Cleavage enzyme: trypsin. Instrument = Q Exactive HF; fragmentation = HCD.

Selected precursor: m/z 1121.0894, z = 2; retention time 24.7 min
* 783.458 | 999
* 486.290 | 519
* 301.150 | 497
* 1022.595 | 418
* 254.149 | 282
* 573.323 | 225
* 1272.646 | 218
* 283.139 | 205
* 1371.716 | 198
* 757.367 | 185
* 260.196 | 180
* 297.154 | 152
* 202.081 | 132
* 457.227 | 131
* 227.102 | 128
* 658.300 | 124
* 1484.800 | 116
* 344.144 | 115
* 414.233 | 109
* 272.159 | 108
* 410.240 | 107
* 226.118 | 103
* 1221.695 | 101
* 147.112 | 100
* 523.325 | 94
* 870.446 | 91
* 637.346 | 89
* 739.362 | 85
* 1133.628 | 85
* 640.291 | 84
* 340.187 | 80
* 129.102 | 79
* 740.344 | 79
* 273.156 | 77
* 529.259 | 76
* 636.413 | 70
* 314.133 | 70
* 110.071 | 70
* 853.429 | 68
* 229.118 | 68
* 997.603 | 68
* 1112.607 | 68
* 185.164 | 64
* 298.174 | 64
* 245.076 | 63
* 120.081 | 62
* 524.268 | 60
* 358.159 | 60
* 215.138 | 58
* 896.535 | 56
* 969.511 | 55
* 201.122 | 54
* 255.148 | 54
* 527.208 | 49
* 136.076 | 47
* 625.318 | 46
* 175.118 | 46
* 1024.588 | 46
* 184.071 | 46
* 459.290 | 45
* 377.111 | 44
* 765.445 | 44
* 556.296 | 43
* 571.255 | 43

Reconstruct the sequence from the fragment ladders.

The precursor at m/z 1121.0894, charge 2+, has a neutral mass of 2240.164 Da.

With water plus a proton (19.018) as the starting point, the y ladder from the C-terminus reads:
y1 147.112: +128.094 = K
y2 260.196: +113.084 = L/I
y4 486.290: +226.094 = possibly E + P
y5 573.323: +87.033 = S
y7 783.458: +210.135 = possibly L/I + P
y8 896.535: +113.077 = L/I
y10 1112.607: +216.072 = possibly D + T, or E + S
y11 1272.646: +160.039 = C(+57.02)
y12 1371.716: +99.070 = V
y13 1484.800: +113.084 = L/I
Last y ion to MH+: 756.37 = an unresolved gap

b ladder as read from the N-terminus, with a proton (1.007) as the base:
b2 202.081: +201.074 = possibly N + S
b3 301.150: +99.069 = V
b4 414.233: +113.083 = L/I
b5 529.259: +115.026 = D
b6 658.300: +129.041 = E
b7 757.367: +99.067 = V
b8 870.446: +113.079 = L/I
b9 969.511: +99.065 = V

Combined: {201.074}VLDEVLVC(cam){216.072}L{210.135}S{226.094}LK. These steps give only the mass of each gap. Mass does not tell L from I, so L stands for either.

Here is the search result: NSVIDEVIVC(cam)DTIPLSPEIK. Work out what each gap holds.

201.074 = NS (calculated 201.075)
216.072 = DT (calculated 216.075)
210.135 = PL (calculated 210.137)
226.094 = PE (calculated 226.095)
The peptide's calculated mass is 2240.161 Da.

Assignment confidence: high
Ions assigned: 129.102 (y1-H2O) | 147.112 (y1) | 184.071 (b2-H2O) | 201.122 (int. LS) | 202.081 (b2) | 215.138 (int. TI) | 227.102 (int. PE) | 229.118 (int. ID) | 245.076 (int. DE) | 260.196 (y2) | 273.156 (a3) | 283.139 (b3-H2O) | 298.174 (int. PLS) | 301.150 (b3) | 314.133 (int. SPE) | 340.187 (int. PEI) | 344.144 (int. DEV) | 358.159 (int. IDE) | 377.111 (int. C(cam)DT) | 414.233 (b4) | 457.227 (int. VIDE) | 486.290 (y4) | 524.268 (int. PLSPE) | 529.259 (b5) | 556.296 (y5-NH3) | 573.323 (y5) | 640.291 (b6-H2O) | 658.300 (b6) | 739.362 (b7-H2O) | 740.344 (b7-NH3) | 757.367 (b7) | 765.445 (y7-H2O) | 783.458 (y7) | 853.429 (b8-NH3) | 870.446 (b8) | 896.535 (y8) | 969.511 (b9) | 1112.607 (y10) | 1272.646 (y11) | 1371.716 (y12) | 1484.800 (y13)
Likely interfering peptide: ATVIPQALLLAQPGPVNVAGLAK, charge 2, m/z 1121.16; its peaks: 272.159 (b3) | 459.290 (y5) | 1022.595 (y11) | 1221.695 (y13)